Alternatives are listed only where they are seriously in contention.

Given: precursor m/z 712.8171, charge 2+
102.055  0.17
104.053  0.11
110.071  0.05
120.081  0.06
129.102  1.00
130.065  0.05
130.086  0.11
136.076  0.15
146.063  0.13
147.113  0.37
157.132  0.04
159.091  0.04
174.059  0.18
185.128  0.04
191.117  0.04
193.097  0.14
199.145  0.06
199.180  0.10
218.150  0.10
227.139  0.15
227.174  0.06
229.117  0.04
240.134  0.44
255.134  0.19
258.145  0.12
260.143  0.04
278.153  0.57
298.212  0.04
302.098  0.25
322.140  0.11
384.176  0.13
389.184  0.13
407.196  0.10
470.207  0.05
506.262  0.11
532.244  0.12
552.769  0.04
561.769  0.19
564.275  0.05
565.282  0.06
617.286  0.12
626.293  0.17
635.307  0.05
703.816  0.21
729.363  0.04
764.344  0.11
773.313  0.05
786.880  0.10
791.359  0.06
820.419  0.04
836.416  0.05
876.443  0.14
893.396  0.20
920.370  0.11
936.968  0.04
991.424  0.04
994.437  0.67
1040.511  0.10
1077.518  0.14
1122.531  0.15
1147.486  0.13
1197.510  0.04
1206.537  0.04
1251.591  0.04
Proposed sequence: [+42.0106]-MEKTEEEVEMK
P(correct): 99%
Could also be: n/a
Modified residues: acetylation on the N-terminus
Calculated monoisotopic mass: 1423.6211 Da
Mass error: -1.0 ppm
Bonds covered: 10 of 10
Measured neutral mass: 1423.620 Da
Ion assignments:
102.055	Imm-E
104.053	Imm-M
129.102	y1-H2O
130.086	y1-NH3
146.063	a1
147.113	y1
174.059	b1
229.117	EV internal
240.134	EK-H2O internal
258.145	EK internal
260.143	y2-H2O
278.153	y2
322.140	b5-H2O(2+)
389.184	y3-H2O
407.196	y3
506.262	y4
532.244	b4
552.769	y9-H2O(2+)
561.769	y9(2+)
626.293	y10(2+)
635.307	y5
703.816	p-H2O(2+)
764.344	y6
773.313	b6-NH3
893.396	y7
994.437	y8
1122.531	y9
1147.486	b9
1251.591	y10

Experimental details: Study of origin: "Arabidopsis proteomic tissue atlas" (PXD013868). This sample is of Arabidopsis thaliana origin. Conditions of this sample: strain: Columbia-0; genotype: wild type. Digestion protease: trypsin. Mass spectrometer Q Exactive HF, fragmentation HCD.